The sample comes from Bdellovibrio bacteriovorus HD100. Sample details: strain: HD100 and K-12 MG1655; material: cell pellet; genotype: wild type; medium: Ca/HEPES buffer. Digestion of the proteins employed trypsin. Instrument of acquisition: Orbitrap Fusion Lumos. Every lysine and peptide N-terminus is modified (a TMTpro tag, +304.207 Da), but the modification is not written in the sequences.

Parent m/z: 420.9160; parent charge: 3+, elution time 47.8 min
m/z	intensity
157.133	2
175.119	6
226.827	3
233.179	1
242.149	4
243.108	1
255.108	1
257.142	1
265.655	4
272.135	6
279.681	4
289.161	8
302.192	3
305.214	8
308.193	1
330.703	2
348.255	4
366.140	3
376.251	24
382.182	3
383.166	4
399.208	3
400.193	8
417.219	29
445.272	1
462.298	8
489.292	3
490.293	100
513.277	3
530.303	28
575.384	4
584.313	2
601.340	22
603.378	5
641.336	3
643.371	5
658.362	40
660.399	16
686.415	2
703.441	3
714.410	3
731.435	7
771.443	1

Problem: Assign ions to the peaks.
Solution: 175.119 y1 +R | 289.161 y2 +N | 417.219 y3 +Q | 530.303 y4 +L | 265.655 y4++ | 601.340 y5 +A | 658.362 y6 +G | 771.443 y7 +L | 376.251 b1 +A | 490.293 b2 +N | 603.378 b3 +L | 660.399 b4 +G | 731.435 b5 +A | 272.135 y2-NH3 | 399.208 y3-H2O | 400.193 y3-NH3 | 513.277 y4-NH3 | 257.142 y4-NH3++ | 584.313 y5-NH3 | 641.336 y6-NH3 | 643.371 b4-NH3 | 714.410 b5-NH3 | 348.255 a1 | 462.298 a2 | 575.384 a3 | 703.441 a5 | 242.149 int LQ | 243.108 int QN | 305.214 intact tag

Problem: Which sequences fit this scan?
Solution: ANLGALQNR
Match confidence: high

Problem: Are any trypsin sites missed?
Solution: Zero.